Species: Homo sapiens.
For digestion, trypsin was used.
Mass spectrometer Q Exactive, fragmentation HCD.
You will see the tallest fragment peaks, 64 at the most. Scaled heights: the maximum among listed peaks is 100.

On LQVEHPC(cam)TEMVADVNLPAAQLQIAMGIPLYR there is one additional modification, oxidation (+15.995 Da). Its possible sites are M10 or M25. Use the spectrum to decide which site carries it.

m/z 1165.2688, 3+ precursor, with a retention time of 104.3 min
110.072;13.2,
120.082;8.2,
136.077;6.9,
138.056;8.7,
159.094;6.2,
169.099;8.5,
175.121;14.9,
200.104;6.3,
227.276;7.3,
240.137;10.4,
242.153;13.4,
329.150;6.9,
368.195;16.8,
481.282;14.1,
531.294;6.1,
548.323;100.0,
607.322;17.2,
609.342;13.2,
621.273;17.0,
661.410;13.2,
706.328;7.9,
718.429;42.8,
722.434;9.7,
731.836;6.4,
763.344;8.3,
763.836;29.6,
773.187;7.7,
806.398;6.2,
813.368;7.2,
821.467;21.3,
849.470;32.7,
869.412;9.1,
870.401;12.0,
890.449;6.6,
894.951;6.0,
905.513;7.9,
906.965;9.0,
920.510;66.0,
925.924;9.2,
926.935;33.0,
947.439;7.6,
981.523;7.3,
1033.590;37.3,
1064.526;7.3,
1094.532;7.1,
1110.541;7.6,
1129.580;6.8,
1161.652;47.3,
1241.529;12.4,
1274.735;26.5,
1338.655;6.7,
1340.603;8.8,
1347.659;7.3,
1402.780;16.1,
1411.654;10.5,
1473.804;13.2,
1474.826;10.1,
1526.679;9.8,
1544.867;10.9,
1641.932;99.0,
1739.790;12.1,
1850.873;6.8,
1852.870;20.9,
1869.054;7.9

Localization to M10 is in line with y8 at 920.510, y10 at 1161.652 and y15 at 1641.932; localization to M25 is not. LQVEHPC(cam)TEM(ox)VADVNLPAAQLQIAMGIPLYR, modified at M10.

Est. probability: 99%
Labelled peaks:
ion	m/z
H immonium	110.072
Y immonium	136.077
internal PA	169.099
y1	175.121
internal AQ	200.104
internal PAA	240.137
b2	242.153
internal DVN	329.150
internal PAAQ	368.195
internal PAAQL	481.282
y4-NH3	531.294
y4	548.323
b5	607.322
internal PAAQLQ	609.342
b10^2+	621.273
y5	661.410
b12^2+	706.328
y6	718.429
b13^2+	763.836
b14^2+	813.368
y15^2+	821.467
y7	849.470
b15^2+	870.401
y8	920.510
b16^2+	926.935
b8-H2O	947.439
y9	1033.590
b20^2+	1110.541
y10	1161.652
b10	1241.529
y11	1274.735
b11	1340.603
y12	1402.780
b12	1411.654
b13	1526.679
y14	1544.867
y15	1641.932
b15	1739.790
b16	1852.870
y17	1869.054